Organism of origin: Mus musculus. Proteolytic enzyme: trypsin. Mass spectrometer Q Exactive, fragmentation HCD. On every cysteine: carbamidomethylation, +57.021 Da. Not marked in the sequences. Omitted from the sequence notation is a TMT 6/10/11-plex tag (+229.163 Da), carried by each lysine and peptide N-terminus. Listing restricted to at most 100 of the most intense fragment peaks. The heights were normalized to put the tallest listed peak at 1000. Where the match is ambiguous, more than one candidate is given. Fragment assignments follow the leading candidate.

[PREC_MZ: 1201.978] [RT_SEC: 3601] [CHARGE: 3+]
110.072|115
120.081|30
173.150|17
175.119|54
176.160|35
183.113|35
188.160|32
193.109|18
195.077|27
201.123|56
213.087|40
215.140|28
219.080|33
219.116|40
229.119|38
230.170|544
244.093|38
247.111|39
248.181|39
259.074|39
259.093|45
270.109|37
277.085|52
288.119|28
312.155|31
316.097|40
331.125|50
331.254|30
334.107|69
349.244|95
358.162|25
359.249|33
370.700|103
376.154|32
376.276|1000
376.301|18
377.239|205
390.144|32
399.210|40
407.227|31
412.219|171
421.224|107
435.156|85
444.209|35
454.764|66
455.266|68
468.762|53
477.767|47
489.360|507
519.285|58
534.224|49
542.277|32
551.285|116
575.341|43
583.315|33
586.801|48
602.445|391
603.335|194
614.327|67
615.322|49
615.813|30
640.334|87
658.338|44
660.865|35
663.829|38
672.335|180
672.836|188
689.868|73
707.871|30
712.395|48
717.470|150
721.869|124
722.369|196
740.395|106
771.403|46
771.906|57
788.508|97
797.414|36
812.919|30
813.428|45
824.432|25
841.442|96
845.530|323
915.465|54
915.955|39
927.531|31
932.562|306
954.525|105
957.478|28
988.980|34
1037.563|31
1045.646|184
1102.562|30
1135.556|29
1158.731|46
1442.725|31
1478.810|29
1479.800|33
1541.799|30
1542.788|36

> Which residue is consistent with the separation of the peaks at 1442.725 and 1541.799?
The gap equals 99.074 and corresponds to valine (V), which has a residue mass of 99.068.

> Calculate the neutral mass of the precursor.
From (m/z − 1.00728) × 3 we get 3602.912 Da.

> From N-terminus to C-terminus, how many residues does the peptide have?
Number of residues: 29.

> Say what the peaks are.
376.276 is y1+ +K; 489.360 is y2+ +I; 602.445 is y3+ +I; 717.470 is y4+ +D; 788.508 is y5+ +A; 845.530 is y6+ +G; 932.562 is y7+ +S; 1045.646 is y8+ +L; 1158.731 is y9+ +I; 377.239 is b1+ +F; 603.335 is b3+ +PE; 740.395 is b4+ +H; 370.700 is b4++; 841.442 is b5+ +T; 421.224 is b5++; 954.525 is b6+ +I; 477.767 is b6++; 551.285 is b7++ +M(ox); 586.801 is b8++ +A; 672.335 is b10++ +GN; 1442.725 is b11+ +V; 721.869 is b11++; 1541.799 is b12+ +V; 771.403 is b12++; 359.249 is y1-NH3+; 412.219 is b5-H2O++; 468.762 is b6-H2O++; 1037.563 is b7-CH4SO+; 542.277 is b7-H2O++; 812.919 is b13-H2O++; 349.244 is a1+; 575.341 is a3+; 712.395 is a4+; 183.113 is int(VT-H2O); 201.123 is int(VT); 215.140 is int(TI); 219.080 is int(M(ox)A); 219.116 is int(M(ox)V-CO); 229.119 is int(VE); 244.093 is int(GAD); 247.111 is int(M(ox)V); 259.074 is int(EM(ox)-H2O); 259.093 is int(EE); 270.109 is int(TGE-H2O); 277.085 is int(EM(ox)); 288.119 is int(TGE); 316.097 is int(GEM(ox)-H2O); 331.125 is int(SGAD); 334.107 is int(GEM(ox)); 358.162 is int(VEE); 376.154 is int(EM(ox)V); 390.144 is int(M(ox)AGN); 435.156 is int(TGEM(ox)); 110.072 is Imm-H; 120.081 is Imm-F; 230.170 is whole tag; 672.836 is b10++ iso1; 722.369 is b11++ iso1; 771.906 is b12++ iso1; 813.428 is b13-H2O++ iso1

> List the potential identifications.
  FPEHTIM(ox)AGNVVTGEM(ox)VEELILSGADIIK - 99%

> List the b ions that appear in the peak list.
b1, b3, b4, b5, b6, b7, b8, b10, b11 and b12.

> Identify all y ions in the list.
y1, y2, y3, y4, y5, y6, y7, y8 and y9.